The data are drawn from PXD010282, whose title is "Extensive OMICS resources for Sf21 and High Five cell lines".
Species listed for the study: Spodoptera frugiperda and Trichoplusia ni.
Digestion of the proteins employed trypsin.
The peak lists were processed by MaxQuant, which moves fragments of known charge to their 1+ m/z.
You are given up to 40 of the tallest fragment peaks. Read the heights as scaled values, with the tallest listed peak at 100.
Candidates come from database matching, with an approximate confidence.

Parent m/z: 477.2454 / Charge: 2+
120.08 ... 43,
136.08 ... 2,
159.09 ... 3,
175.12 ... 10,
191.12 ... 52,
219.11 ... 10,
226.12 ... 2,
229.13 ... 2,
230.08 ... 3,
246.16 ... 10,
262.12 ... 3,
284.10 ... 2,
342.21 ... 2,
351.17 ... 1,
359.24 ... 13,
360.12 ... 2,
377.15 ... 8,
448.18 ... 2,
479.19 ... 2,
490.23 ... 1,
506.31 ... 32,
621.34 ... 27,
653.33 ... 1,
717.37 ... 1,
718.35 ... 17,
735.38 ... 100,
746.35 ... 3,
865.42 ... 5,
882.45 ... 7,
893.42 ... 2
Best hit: AFNDFIAR
Reliability: firm, 99%
Close rivals: none close
Chemical formula: C44H64N12O12
Calculated monoisotopic mass: 952.4767 Da
Precursor mass error: -0.4 ppm
Intensity explained: 95%
Observed mass: 952.476 Da
Order not fixed by the main ion series: none
Peak identities:
175.12 y1 +R
246.16 y2 +A
359.24 y3 +I
506.31 y4 +F
621.34 y5 +D
735.38 y6 +N
882.45 y7 +F
219.11 b2 +AF
448.18 b4 +ND
229.13 y2-NH3
342.21 y3-NH3
717.37 y6-H2O
718.35 y6-NH3
865.42 y7-NH3
191.12 a2
230.08 internal-ND
262.12 internal-FN
377.15 internal-FND
490.23 internal-NDFI
120.08 imm. F